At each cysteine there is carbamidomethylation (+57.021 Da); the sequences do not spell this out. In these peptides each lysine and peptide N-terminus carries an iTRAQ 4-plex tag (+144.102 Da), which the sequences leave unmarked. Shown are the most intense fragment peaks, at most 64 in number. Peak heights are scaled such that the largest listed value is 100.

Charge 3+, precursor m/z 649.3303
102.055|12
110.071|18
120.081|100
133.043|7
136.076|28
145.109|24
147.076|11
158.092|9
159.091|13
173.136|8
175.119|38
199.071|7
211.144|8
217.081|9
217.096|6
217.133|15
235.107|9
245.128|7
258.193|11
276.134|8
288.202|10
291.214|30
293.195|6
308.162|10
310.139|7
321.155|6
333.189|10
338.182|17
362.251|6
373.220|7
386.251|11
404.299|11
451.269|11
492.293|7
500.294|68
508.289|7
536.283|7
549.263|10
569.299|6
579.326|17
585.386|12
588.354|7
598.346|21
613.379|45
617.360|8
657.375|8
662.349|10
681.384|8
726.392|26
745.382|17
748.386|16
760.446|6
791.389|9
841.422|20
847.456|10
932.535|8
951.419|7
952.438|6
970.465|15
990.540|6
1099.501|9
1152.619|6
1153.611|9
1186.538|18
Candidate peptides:
* IQNIFSEEDFQLYR (confidence 99%)
Calculated mass: 1944.9703 Da | Precursor error: -0.6 ppm | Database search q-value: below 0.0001 | Taxon: Mus musculus | Order not fixed by the main ion series: none
Peak assignments:
- 102.055: Imm-E
- 120.081: Imm-F
- 136.076: Imm-Y
- 145.109: whole tag
- 158.092: y1-NH3
- 175.119: y1
- 199.071: int(SE-H2O)
- 217.081: int(SE)
- 217.096: int(FS-H2O)
- 235.107: int(FS)
- 258.193: b1
- 276.134: int(FQ)
- 321.155: y2-NH3
- 338.182: y2
- 386.251: b2
- 451.269: y3
- 500.294: b3
- 579.326: y4
- 585.386: a4
- 613.379: b4
- 726.392: y5
- 760.446: b5
- 841.422: y6
- 970.465: y7
- 1099.501: y8
- 1186.538: y9

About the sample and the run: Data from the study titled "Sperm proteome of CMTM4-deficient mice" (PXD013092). The sample comes from Mus musculus. Recorded for this sample: material: sperm; itraq mix: Cmtm4 knockout and wild type. The enzyme used for digestion was trypsin. The spectra were recorded on Q Exactive.